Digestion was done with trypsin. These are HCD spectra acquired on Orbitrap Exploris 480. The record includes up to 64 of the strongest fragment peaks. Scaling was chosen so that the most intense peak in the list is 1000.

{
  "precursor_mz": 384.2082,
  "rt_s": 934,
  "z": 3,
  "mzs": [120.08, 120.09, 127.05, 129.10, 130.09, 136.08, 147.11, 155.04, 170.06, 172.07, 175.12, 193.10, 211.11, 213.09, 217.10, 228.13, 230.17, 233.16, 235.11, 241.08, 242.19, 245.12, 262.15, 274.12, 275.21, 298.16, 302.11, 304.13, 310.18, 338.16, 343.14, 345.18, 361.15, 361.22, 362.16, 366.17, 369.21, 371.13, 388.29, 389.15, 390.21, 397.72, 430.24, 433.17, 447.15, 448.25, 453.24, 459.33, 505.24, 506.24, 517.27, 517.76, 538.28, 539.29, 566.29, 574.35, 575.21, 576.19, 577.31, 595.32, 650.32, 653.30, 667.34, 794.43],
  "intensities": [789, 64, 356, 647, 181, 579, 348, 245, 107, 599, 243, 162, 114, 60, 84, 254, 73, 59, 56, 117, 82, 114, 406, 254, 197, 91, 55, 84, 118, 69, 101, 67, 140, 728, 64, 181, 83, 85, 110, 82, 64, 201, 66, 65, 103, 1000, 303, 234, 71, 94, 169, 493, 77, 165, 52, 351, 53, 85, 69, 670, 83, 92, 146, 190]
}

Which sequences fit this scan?
VQEGYDALKK 99%

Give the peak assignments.
* 129.10 = y1-H2O
* 130.09 = y1-NH3
* 136.08 = imm(Y)
* 147.11 = y1
* 211.11 = b2-NH3
* 228.13 = b2
* 230.17 = y4 2+
* 275.21 = y2
* 369.21 = y6 2+
* 388.29 = y3
* 397.72 = y7 2+
* 453.24 = y8-H2O 2+
* 459.33 = y4
* 517.27 = y9-H2O 2+
* 517.76 = y9-NH3 2+
* 574.35 = y5
* 794.43 = y7

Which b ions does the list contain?
b2.

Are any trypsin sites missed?
The peptide has 1, after K9.